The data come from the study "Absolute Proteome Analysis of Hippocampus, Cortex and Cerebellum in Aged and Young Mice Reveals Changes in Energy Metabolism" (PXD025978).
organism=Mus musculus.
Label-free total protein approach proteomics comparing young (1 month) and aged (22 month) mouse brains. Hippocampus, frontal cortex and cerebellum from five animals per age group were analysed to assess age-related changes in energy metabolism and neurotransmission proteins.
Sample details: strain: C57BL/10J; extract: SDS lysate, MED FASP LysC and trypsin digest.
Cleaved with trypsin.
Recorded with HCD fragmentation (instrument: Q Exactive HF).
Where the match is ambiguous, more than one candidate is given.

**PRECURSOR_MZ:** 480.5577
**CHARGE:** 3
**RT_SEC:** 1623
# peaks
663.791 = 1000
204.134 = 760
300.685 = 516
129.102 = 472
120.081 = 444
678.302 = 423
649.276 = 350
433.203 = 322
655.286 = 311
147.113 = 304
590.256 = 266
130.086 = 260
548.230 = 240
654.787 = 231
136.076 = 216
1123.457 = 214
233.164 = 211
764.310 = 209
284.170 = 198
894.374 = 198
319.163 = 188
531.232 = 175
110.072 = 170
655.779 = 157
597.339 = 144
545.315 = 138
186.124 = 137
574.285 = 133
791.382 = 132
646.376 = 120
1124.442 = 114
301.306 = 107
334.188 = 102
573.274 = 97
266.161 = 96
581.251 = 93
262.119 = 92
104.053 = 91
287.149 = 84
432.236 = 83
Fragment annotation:
m/z 104.053: Imm-M
m/z 120.081: Imm-F
m/z 129.102: y1-H2O
m/z 130.086: y1-NH3
m/z 147.113: y1
m/z 186.124: y2-H2O
m/z 204.134: y2
m/z 233.164: a2
m/z 319.163: y3
m/z 432.236: int FRQ
m/z 433.203: y4
m/z 531.232: int RQMD
m/z 545.315: b4
m/z 548.230: y5
m/z 581.251: y10-H2O²⁺
m/z 590.256: y10²⁺
m/z 649.276: y6
m/z 654.787: y11-H2O²⁺
m/z 655.286: y11-H2O²⁺ isotope
m/z 663.791: y11²⁺
m/z 764.310: y7
m/z 791.382: b6
Putative peptide: IFRQMDTN[Deamidated]NDGK (90%) / IFRQMDTNN[Deamidated]DGK (10%)
The fragments leave the site open.
Mods: deamidation on N8
Monoisotopic mass: 1438.6511 Da
Precursor mass error: +0.1 ppm
Cleavages seen: 10 of 11
Neutral mass: 1438.651 Da
Stretches of unproven order: R3-Q4